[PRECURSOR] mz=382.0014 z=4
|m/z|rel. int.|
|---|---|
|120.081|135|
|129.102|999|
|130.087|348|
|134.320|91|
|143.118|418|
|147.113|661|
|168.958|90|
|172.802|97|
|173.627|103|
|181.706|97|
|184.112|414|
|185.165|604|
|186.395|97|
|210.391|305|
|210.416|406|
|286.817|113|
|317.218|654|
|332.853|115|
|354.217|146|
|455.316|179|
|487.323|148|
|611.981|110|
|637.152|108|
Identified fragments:
- 129.102: y1-18
- 147.113: y1
- 317.218: y3
- 185.165: a2
- 130.087: y1-17
- 487.323: y5
Plausible peptides:
1. VIKVVREITGLGLK (60%)
Observed mass: 1523.976 Da

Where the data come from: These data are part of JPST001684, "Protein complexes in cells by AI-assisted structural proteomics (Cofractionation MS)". Sample organism: Bacillus subtilis subsp. subtilis str. 168. Sample conditions: strain: 168. The peptides come from proteins digested with trypsin. The data come from Q Exactive.